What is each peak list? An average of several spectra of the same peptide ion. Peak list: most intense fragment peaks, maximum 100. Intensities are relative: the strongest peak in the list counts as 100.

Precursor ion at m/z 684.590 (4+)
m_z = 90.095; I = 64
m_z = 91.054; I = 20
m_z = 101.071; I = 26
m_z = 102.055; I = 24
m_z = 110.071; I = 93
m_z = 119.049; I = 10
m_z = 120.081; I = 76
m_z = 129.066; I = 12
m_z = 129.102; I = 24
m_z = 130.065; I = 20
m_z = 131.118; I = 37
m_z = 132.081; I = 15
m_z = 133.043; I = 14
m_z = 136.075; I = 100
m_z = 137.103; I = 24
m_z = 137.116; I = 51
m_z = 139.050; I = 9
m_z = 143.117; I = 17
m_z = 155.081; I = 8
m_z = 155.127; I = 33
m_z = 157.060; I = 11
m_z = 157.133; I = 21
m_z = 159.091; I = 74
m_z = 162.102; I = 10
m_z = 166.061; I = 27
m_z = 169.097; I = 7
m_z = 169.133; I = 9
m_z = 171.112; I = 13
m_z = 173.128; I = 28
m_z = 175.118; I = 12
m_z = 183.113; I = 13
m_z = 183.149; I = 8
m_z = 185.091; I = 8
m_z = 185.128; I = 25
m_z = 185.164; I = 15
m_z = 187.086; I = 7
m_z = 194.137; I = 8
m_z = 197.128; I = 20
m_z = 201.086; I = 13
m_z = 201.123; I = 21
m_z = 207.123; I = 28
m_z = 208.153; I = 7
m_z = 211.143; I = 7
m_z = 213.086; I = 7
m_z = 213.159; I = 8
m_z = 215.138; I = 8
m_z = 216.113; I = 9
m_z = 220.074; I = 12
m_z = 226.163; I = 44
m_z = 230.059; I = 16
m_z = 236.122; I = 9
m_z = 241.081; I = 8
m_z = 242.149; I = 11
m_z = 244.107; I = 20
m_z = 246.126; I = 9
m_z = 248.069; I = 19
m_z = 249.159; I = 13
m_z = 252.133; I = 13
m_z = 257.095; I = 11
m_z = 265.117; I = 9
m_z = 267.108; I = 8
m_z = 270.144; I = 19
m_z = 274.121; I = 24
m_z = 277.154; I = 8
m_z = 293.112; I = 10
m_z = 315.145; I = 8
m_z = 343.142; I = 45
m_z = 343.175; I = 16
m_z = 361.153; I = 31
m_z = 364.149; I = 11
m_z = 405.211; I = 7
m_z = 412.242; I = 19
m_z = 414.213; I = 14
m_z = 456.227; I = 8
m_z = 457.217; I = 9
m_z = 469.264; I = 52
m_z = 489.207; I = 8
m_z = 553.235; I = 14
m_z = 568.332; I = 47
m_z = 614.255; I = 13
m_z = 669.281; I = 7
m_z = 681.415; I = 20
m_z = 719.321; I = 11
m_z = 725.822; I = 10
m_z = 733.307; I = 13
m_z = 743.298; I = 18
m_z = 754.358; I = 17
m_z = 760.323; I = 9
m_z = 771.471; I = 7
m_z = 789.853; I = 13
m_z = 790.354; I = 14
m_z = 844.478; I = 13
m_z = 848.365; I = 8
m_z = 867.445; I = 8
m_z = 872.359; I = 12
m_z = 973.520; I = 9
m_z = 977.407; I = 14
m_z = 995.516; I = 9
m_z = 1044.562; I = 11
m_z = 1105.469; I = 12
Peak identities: 155.127 = y1 +K[+8.0142] | 226.163 = y2 +A | 412.242 = y3 +W | 469.264 = y4 +G | 568.332 = y5 +V | 681.415 = y6 +I | 844.478 = y7 +Y | 973.520 = y8 +E | 1044.562 = y9 +A | 274.121 = b2 +IC[+57.0215] | 361.153 = b3 +S | 725.822 = b12(2+) | 789.853 = b13(2+) +Q | 137.116 = y1-H2O | 208.153 = y2-H2O | 343.142 = b3-H2O | 456.227 = b4-H2O | 246.126 = a2 | 315.145 = internal GWA | 343.175 = internal VGW | 364.149 = internal AEY | 414.213 = internal VGWA | 614.255 = internal PSYHE | 719.321 = internal PHPSYH | 743.298 = internal PSYHEE | 101.071 = Q immonium | 102.055 = E immonium | 110.071 = H immonium | 133.043 = C(cam) immonium | 136.075 = Y immonium | 159.091 = W immonium | 790.354 = b13(2+) M+1
Best candidate: IC[+57.0215]SIPHPSYHEEQLAEYIVGWAK[+8.0142] [firm]
Molecular formula: C119[13C]6H183N29[15N]2O36S
Cleavages seen: 13 of 22
Protein match: Cytosol non-specific dipeptidase (pepD, P15288)
Taxon: Escherichia coli
Order taken from the database: I1-C2, I4-E12

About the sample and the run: This one is from Escherichia coli. Fragmentation used: HCD.